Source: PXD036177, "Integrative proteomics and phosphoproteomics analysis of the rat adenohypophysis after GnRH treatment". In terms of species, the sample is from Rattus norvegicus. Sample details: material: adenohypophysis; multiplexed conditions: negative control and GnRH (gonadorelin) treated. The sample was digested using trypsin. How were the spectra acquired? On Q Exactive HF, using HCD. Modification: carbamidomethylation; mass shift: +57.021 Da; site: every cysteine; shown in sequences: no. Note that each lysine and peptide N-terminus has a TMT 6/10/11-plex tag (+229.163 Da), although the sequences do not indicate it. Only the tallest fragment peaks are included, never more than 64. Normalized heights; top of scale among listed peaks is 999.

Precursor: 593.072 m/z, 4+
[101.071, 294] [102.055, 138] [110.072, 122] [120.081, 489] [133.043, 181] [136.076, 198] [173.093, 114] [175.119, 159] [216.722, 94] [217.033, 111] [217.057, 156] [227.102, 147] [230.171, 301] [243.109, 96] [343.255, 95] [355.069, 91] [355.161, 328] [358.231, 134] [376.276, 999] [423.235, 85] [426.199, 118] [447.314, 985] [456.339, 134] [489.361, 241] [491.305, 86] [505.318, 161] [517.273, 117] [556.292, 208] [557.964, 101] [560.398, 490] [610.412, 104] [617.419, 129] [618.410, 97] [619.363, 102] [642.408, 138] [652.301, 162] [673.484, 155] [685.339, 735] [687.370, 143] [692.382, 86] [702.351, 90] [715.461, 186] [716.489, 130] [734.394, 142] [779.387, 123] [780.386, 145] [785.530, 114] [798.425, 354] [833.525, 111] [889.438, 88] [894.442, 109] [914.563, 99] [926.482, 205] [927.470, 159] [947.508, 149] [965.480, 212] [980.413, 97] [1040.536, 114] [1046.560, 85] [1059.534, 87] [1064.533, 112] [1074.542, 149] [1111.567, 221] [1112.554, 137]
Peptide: YYEIQNAPEQACLLAK [0.99]
Elemental formula: C101[13C]8H171N23[15N]2O31S
Measured neutral mass: 2368.259 Da
Cleavage: one end was not made by the enzyme
Residues the ladder does not order: Y1-Y2, P8-A11
Assignments: 101.07 [imm(Q)] | 102.06 [imm(E)] | 133.04 [imm(C(cam))] | 136.08 [imm(Y)] | 230.17 [whole tag] | 355.16 [internal-PEQ] | 376.28 [y1] | 426.20 [internal-APEQ] | 447.31 [y2] | 556.29 [b2] | 560.40 [y3] | 673.48 [y4] | 685.34 [b3] | 798.43 [b4] | 833.53 [y5] | 926.48 [b5] | 1040.54 [b6] | 1111.57 [b7]